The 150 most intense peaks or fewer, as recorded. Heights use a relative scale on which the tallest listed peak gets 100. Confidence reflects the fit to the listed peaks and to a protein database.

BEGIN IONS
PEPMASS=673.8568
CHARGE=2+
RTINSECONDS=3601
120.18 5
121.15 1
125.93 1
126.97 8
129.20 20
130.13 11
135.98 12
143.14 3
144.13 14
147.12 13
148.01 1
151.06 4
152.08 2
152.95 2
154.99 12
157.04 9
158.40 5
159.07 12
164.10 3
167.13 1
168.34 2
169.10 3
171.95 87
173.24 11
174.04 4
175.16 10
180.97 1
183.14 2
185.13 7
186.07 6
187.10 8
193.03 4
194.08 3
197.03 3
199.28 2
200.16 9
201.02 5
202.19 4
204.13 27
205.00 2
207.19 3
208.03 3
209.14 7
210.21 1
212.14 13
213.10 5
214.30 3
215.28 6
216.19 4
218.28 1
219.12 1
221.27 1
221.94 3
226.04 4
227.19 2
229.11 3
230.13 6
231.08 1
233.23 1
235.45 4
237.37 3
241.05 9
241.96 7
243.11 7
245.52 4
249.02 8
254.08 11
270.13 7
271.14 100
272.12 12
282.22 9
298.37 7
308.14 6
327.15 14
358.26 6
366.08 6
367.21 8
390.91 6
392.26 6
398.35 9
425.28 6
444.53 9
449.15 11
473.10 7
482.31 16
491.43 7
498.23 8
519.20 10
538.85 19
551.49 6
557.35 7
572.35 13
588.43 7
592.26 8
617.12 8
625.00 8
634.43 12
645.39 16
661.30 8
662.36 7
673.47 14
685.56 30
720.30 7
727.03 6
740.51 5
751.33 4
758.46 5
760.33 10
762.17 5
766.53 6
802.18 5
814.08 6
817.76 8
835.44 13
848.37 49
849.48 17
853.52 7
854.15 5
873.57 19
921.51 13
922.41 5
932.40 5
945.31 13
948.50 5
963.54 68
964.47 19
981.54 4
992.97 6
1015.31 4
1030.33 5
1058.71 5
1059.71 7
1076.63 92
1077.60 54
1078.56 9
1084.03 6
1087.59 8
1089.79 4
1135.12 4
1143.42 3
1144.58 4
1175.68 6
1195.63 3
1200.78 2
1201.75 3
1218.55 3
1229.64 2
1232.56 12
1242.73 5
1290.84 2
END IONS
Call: NGVLDYLRPDGK
Confidence in the match: 99%
Modifications: none; Elemental formula: C59H95N17O19; Calculated mass: 1345.6990 Da; Share of listed intensity explained: 51%; Backbone bonds with an ion: 9 of 11; Protein's organism: Mycolicibacterium smegmatis; Measured neutral mass: 1345.699 Da; Order not shown by the fragments: R8-D10
Assigned peaks: 147.12 (y1), 204.13 (y2), 572.35 (y5), 685.56 (y6), 848.37 (y7), 963.54 (y8), 1076.63 (y9), 538.85 (y9 2+), 1175.68 (y10), 1232.56 (y11), 171.95 (b2), 271.14 (b3), 662.36 (b6), 129.20 (y1-H2O), 187.10 (y2-NH3), 154.99 (b2-NH3), 254.08 (b3-NH3), 367.21 (b4-NH3), 645.39 (b6-NH3), 758.46 (b7-NH3), 144.13 (a2), 482.31 (b5-NH3 or y8 2+), 135.98 (Y immonium), 849.48 (y7 M+1), 964.47 (y8 M+1), 1077.60 (y9 M+1)

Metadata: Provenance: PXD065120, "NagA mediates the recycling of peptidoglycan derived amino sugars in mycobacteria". The sample material stems from Mycolicibacterium smegmatis. Sample details: material: whole cells; medium: Middlebrook 7H9; time: mid-exponential phase (OD600 0.8); genotype: nagA deletion mutant. Enzyme used for proteolysis: trypsin. The measurements were made on Orbitrap Fusion. Expect fragment mass errors of up to 0.5 m/z.